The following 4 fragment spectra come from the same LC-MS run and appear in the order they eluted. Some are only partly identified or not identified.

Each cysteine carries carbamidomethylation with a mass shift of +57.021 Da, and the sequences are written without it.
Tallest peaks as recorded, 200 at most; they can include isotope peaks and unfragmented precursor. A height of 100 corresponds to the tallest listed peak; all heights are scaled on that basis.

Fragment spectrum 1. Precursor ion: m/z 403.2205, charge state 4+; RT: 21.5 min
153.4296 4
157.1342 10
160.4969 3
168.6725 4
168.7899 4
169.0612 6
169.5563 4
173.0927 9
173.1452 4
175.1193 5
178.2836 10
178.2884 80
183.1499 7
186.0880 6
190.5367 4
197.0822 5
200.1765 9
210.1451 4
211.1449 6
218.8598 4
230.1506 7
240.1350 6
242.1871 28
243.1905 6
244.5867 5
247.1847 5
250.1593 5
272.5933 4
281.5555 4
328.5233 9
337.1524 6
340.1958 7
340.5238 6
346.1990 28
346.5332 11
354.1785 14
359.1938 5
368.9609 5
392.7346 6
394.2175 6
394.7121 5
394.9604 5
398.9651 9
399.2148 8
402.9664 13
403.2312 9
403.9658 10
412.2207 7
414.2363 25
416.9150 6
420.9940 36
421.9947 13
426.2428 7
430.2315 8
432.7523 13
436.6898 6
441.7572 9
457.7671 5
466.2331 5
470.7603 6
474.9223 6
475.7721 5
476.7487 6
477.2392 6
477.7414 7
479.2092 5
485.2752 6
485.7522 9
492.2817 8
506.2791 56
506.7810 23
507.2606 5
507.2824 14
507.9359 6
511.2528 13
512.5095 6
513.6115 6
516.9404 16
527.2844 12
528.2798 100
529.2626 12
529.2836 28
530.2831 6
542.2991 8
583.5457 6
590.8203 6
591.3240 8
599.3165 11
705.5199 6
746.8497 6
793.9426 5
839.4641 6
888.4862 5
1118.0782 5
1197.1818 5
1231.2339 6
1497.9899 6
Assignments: 173.0927 is b2, 242.1871 is y2-H2O, 243.1905 is y2-H2O+i, 359.1938 is int. TKE, 394.2175 is y11^3, 398.9651 is p-NH3^4, 399.2148 is p-NH3^4+i, 412.2207 is b4-H2O, 414.2363 is y4, 430.2315 is b4, 432.7523 is b8-H2O^2, 441.7572 is b8^2, 476.7487 is y9-H2O^2, 477.2392 is y9-NH3^2, 477.7414 is y9-NH3^2+i, 485.2752 is int. IKNE, 485.7522 is y9^2, 506.2791 is b9^2, 506.7810 is b9^2+i, 507.2824 is b9^2+2i, 511.2528 is y5-NH3, 513.6115 is y14^3, 527.2844 is b5, 528.2798 is y5, 529.2836 is y5+i, 530.2831 is y5+2i, 542.2991 is y10^2, 590.8203 is y11^2, 591.3240 is y11^2+i, 599.3165 is y6
Interpretation: ATKEPIKNEANN(-nh3)GLK
Reliability: 55%
Other candidates: ATKEPIKNEAN(-nh3)NGLK 15%
Same sequence; the site is what is uncertain.

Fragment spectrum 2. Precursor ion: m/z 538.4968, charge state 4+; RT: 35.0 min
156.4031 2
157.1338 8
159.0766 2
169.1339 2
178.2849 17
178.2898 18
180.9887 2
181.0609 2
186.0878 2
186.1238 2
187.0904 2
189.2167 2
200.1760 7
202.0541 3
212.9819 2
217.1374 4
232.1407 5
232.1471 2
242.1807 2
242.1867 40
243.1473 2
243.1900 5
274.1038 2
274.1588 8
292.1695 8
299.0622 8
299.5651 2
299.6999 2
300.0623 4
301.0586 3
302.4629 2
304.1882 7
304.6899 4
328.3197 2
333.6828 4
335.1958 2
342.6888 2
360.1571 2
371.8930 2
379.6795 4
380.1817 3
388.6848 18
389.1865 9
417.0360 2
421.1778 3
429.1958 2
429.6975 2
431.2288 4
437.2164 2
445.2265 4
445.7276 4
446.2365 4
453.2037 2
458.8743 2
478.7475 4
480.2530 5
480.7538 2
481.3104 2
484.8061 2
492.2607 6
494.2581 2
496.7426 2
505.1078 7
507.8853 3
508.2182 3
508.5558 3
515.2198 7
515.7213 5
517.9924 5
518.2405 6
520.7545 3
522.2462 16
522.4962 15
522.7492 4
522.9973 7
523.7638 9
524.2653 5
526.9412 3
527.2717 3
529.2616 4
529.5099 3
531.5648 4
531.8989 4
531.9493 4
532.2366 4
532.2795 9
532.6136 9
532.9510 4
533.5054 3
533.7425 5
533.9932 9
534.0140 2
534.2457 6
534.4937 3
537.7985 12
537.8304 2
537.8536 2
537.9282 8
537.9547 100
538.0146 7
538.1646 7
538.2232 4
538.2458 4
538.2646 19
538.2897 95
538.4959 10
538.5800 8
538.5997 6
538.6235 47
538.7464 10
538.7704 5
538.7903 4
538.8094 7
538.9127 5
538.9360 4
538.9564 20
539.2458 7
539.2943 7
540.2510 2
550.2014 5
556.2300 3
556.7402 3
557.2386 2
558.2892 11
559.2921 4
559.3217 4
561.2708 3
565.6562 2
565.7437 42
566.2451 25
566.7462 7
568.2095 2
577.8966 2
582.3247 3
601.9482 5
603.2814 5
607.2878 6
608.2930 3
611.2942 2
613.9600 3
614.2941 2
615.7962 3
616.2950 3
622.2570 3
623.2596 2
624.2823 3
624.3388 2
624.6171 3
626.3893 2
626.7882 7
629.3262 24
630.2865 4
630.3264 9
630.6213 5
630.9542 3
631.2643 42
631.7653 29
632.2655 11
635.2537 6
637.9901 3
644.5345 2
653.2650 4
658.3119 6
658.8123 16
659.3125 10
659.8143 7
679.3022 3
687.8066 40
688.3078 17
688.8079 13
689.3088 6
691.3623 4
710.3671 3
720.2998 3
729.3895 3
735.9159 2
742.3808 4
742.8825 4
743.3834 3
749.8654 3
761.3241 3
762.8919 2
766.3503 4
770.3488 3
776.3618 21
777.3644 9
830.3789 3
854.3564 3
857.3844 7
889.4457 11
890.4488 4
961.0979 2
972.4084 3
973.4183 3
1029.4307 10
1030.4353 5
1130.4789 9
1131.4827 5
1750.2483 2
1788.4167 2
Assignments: 159.0766 is int. TG, 186.1238 is int. GK, 274.1038 is int. TGD, 379.6795 is b7-H2O^2, 380.1817 is b7-H2O^2+i, 388.6848 is b7^2, 389.1865 is b7^2+i, 421.1778 is y11^3, 429.1958 is y7^2, 429.6975 is y7^2+i, 445.2265 is b8^2, 445.7276 is b8^2+i, 458.8743 is y12^3, 492.2607 is y4, 507.8853 is y13^3, 508.2182 is y13^3+i, 508.5558 is y13^3+2i, 515.2198 is y9^2, 515.7213 is y9^2+i, 522.2462 is p-CH4SO^4, 522.4962 is p-CH4SO^4+i, 522.7492 is p-CH4SO^4+2i, 522.9973 is p-CH4SO^4+3i, 531.5648 is y14^3, 531.8989 is y14^3+i, 532.2366 is y14^3+2i, 533.7425 is p-H2O^4, 533.9932 is p-NH3^4, 534.2457 is p-NH3^4+i, 534.4937 is p-NH3^4+2i, 538.2458 is p^4, 538.4959 is p^4+i, 556.7402 is y10-H2O^2, 557.2386 is y10-H2O^2+i, 558.2892 is b5, 559.2921 is b5+i, 561.2708 is b10^2, 565.7437 is y10^2, 566.2451 is y10^2+i, 566.7462 is y10^2+2i, 607.2878 is y5, 608.2930 is y5+i, 622.2570 is y11-H2O^2, 629.3262 is b6, 630.3264 is b6+i, 631.2643 is y11^2, 631.7653 is y11^2+i, 632.2655 is y11^2+2i, 687.8066 is y12^2, 688.3078 is y12^2+i, 688.8079 is y12^2+2i, 689.3088 is y12^2+3i, 761.3241 is y13^2, 770.3488 is y6, 776.3618 is b7, 777.3644 is b7+i, 854.3564 is y15^2, 857.3844 is y7, 889.4457 is b8, 890.4488 is b8+i, 972.4084 is y8, 973.4183 is y8+i, 1029.4307 is y9, 1030.4353 is y9+i, 1130.4789 is y10, 1131.4827 is y10+i
Interpretation: KQSVDAM(ox)LMTGDSYDCGKK selected as M+1
Reliability: 99%

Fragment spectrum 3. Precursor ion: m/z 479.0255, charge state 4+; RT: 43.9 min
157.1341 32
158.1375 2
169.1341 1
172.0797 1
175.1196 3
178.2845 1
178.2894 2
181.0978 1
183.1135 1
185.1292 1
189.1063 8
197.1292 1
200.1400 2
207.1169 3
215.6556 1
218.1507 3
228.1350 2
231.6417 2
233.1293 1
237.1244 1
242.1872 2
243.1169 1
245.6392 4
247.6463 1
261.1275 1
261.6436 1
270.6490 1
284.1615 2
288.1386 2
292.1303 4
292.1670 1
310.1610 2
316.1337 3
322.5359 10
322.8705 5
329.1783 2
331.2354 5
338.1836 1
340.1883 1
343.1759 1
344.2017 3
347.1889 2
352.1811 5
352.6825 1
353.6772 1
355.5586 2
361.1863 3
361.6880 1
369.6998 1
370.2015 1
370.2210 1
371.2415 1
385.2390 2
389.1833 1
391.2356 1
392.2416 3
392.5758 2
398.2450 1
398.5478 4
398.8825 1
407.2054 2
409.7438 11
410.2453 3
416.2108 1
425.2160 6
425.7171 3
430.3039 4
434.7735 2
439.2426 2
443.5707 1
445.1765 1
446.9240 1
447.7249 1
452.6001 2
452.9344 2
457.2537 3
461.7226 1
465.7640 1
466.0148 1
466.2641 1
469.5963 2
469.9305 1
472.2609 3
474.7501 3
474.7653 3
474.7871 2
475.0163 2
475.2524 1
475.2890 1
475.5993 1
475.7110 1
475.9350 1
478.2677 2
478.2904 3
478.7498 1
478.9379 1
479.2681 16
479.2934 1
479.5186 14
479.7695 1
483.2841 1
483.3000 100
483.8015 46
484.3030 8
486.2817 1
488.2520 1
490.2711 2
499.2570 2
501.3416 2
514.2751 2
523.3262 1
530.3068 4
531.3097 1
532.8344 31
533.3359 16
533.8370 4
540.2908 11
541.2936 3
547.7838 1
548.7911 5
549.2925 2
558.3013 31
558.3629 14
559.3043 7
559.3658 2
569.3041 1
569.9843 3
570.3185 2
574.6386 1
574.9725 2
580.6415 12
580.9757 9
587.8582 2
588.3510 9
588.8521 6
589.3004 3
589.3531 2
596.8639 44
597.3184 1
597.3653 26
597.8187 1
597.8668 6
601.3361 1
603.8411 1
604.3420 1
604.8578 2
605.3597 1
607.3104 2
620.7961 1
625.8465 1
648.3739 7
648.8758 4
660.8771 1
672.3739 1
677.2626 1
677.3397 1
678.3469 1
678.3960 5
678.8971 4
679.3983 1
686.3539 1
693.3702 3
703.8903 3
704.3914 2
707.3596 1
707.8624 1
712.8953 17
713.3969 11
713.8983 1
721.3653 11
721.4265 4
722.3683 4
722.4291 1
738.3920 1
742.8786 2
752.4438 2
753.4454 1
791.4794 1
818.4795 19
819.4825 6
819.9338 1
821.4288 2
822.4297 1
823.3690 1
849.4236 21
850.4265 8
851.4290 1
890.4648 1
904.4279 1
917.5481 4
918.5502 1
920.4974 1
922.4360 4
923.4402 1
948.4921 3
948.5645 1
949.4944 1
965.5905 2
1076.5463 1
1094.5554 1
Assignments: 169.1341 is int. VP-CO, 175.1196 is y1, 197.1292 is int. VP, 200.1400 is int. QV-CO, 228.1350 is int. QV, 270.6490 is b6-H2O^2, 292.1303 is int. YQ, 322.5359 is y8^3, 322.8705 is y8^3+i, 340.1883 is int. PVE(me), 352.1811 is b7-H2O^2, 352.6825 is b7-H2O^2+i, 355.5586 is y9^3, 361.1863 is b7^2, 361.6880 is b7^2+i, 370.2210 is b4, 371.2415 is y3, 385.2390 is y6^2, 398.2450 is y10^3, 416.2108 is b8-H2O^2, 425.2160 is b8^2, 425.7171 is b8^2+i, 434.7735 is y7^2, 439.2426 is b5-H2O, 452.6001 is y11^3, 452.9344 is y11^3+i, 457.2537 is b5, 474.7501 is b9^2, 474.7653 is p-NH3^4, 474.7871 is y8-NH3^2, 475.0163 is p-NH3^4+i, 475.2890 is y8-NH3^2+i, 483.3000 is y8^2, 483.8015 is y8^2+i, 484.3030 is y8^2+2i, 486.2817 is y12^3, 488.2520 is int. YQVP, 514.2751 is b10-H2O^2, 530.3068 is a6, 531.3097 is a6+i, 532.8344 is y9^2, 533.3359 is y9^2+i, 533.8370 is y9^2+2i, 540.2908 is b6-H2O, 541.2936 is b6-H2O+i, 558.3013 is b6, 559.3043 is b6+i, 587.8582 is y10-H2O^2, 588.3510 is y10-NH3^2, 588.8521 is y10-NH3^2+i, 589.3531 is y10-NH3^2+2i, 596.8639 is y10^2, 597.3653 is y10^2+i, 597.8668 is y10^2+2i, 678.3960 is y11^2, 678.8971 is y11^2+i, 679.3983 is y11^2+2i, 693.3702 is a7, 721.3653 is b7, 722.3683 is b7+i, 752.4438 is y6-NH3, 753.4454 is y6-NH3+i, 821.4288 is a8, 822.4297 is a8+i, 849.4236 is b8, 850.4265 is b8+i, 851.4290 is b8+2i, 920.4974 is a9, 948.4921 is b9, 948.5645 is y8-NH3, 949.4944 is b9+i, 965.5905 is y8
Interpretation: RVGGSTYQVPVE(me)VRPVR
Reliability: 55%
Other candidates: RVGGSTYQVPVEVR(me)PVR 30%
Same sequence; the site is what is uncertain.

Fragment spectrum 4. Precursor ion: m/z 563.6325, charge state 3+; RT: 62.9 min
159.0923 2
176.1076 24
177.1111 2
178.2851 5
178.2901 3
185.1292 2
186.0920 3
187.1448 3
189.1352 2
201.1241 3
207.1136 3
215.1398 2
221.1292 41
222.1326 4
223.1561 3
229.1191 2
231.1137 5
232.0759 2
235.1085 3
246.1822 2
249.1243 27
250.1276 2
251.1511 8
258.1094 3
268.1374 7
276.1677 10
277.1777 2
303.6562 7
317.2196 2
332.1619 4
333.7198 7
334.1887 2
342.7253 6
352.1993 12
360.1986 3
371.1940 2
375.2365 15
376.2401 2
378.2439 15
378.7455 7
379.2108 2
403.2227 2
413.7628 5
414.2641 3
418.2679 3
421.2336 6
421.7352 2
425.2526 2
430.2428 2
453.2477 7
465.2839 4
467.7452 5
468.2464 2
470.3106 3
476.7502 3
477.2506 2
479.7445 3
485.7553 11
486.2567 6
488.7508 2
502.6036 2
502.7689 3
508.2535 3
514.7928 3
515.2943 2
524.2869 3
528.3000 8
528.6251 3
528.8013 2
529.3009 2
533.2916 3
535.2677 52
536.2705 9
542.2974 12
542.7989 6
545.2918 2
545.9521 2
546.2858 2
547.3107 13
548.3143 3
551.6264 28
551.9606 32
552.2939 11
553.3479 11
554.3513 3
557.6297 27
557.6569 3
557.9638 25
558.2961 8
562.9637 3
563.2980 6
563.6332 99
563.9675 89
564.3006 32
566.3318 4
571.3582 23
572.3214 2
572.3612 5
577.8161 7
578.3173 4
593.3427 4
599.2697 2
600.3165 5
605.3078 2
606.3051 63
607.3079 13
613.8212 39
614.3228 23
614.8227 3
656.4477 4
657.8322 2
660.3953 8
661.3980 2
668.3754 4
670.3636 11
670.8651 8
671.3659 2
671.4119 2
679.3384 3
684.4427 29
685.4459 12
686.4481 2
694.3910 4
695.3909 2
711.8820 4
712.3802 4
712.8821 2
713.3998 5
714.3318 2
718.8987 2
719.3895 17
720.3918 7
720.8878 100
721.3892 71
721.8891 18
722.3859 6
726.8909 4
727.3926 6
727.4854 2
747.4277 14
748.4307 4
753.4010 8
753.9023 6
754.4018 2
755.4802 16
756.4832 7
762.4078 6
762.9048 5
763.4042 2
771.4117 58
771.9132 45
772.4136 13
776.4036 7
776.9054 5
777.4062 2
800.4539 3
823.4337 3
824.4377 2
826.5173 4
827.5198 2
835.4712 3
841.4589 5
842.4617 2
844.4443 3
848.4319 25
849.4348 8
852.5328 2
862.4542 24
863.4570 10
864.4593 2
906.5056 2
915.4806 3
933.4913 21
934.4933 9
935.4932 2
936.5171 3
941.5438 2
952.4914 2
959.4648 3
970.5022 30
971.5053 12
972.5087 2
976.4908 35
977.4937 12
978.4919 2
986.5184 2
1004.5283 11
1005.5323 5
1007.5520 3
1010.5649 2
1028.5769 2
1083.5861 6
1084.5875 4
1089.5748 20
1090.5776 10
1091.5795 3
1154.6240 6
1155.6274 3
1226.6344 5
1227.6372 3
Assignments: 185.1292 is int. LA, 187.1448 is int. TI-CO, 189.1352 is y1, 215.1398 is int. TI, 221.1292 is a2, 222.1326 is a2+i, 223.1561 is int. IH-CO, 231.1137 is b2-H2O, 232.0759 is int. AC, 249.1243 is b2, 250.1276 is b2+i, 251.1511 is int. IH, 258.1094 is int. QE, 268.1374 is y4^2, 276.1677 is y2, 303.6562 is y5^2, 332.1619 is b3-H2O, 334.1887 is int. TIH-H2O, 352.1993 is int. TIH, 360.1986 is y6^2, 371.1940 is int. IQE, 375.2365 is y3, 376.2401 is y3+i, 379.2108 is int. HIQ, 421.2336 is b7^2, 421.7352 is b7^2+i, 453.2477 is int. TTIH, 465.2839 is int. TIHI, 476.7502 is b8-H2O^2, 477.2506 is b8-H2O^2+i, 479.7445 is y8-H2O^2, 485.7553 is b8^2, 486.2567 is b8^2+i, 488.7508 is y8^2, 508.2535 is int. HIQE, 533.2916 is b9-H2O^2, 535.2677 is y4, 536.2705 is y4+i, 542.2974 is b9^2, 542.7989 is b9^2+i, 545.2918 is y9^2, 557.6297 is p-H2O^3, 557.9638 is p-H2O^3+i, 558.2961 is p-H2O^3+2i, 563.6332 is p^3, 563.9675 is p^3+i, 564.3006 is p^3+2i, 572.3214 is a5, 577.8161 is b10^2, 578.3173 is b10^2+i, 600.3165 is b5, 605.3078 is y10-NH3^2, 606.3051 is y5, 607.3079 is y5+i, 613.8212 is y10^2, 614.3228 is y10^2+i, 614.8227 is y10^2+2i, 657.8322 is b11^2, 670.3636 is y11^2, 670.8651 is y11^2+i, 671.3659 is y11^2+2i, 711.8820 is y12-H2O^2, 712.3802 is y12-H2O^2+i, 712.8821 is y12-H2O^2+2i, 713.3998 is b6, 719.3895 is y6, 720.3918 is y6+i, 720.8878 is y12^2, 721.3892 is y12^2+i, 721.8891 is y12^2+2i, 722.3859 is y12^2+3i, 762.4078 is y13-H2O^2, 762.9048 is y13-H2O^2+i, 763.4042 is y13-H2O^2+2i, 771.4117 is y13^2, 771.9132 is y13^2+i, 772.4136 is y13^2+2i, 841.4589 is b7, 842.4617 is b7+i, 848.4319 is y7, 849.4348 is y7+i, 952.4914 is b8-H2O, 959.4648 is y8-NH3, 970.5022 is b8, 971.5053 is b8+i, 972.5087 is b8+2i, 976.4908 is y8, 977.4937 is y8+i, 978.4919 is y8+2i, 1083.5861 is b9, 1084.5875 is b9+i, 1089.5748 is y9, 1090.5776 is y9+i, 1091.5795 is y9+2i, 1154.6240 is b10, 1155.6274 is b10+i, 1226.6344 is y10, 1227.6372 is y10+i
Interpretation: FTTIHIQELACVSR(me)
Reliability: 85%

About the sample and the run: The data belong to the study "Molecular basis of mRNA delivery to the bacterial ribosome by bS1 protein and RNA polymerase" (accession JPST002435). The sample was sourced from Escherichia coli. Recorded for this sample: fraction: peptide SEC fraction 10. Cleavage enzyme: trypsin. The peptide ions were fragmented by HCD; the mass spectrometer was Orbitrap Fusion Lumos.